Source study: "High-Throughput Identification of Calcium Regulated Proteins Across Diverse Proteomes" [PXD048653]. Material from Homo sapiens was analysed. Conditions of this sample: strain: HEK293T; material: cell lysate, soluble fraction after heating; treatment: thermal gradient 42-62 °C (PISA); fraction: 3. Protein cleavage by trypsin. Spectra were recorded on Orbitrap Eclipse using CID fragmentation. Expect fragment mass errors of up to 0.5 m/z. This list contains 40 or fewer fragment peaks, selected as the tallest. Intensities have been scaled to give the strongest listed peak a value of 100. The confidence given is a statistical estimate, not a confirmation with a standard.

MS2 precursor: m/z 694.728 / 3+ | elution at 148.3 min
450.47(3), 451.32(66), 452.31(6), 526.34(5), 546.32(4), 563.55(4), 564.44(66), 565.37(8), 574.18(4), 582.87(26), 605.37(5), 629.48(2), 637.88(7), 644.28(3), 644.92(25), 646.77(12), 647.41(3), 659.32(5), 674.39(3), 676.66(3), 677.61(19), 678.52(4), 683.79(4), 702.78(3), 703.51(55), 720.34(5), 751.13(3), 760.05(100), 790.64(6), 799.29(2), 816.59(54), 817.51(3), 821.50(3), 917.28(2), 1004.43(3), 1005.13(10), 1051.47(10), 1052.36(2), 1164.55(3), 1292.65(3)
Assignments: 451.32 y1 | 564.44 y2 | 677.61 y3 | 790.64 y4 | 605.37 b2 | 821.50 b4 | 1051.47 b6 | 526.34 b6^2+ | 1164.55 b7 | 582.87 b7^2+ | 1292.65 b8 | 646.77 b8^2+ | 703.51 b9^2+ | 760.05 b10^2+ | 816.59 b11^2+ | 674.39 b3-H2O | 637.88 b8-H2O^2+ | 452.31 y1 isotope | 565.37 y2 isotope | 678.52 y3 isotope | 1052.36 b6 isotope
Call: [TMTpro]-NWSEDDLQLLIK[TMTpro]
Est. probability: 99%
Not ruled out: -
Mods: a TMTpro tag on the N-terminus and a TMTpro tag on K12
Calculated mass: 2081.1654 Da
Cleavages seen: 8 of 11
Precursor neutral mass: 2081.162 Da
Residues whose order the peaks leave open: N1-W2, S3-E4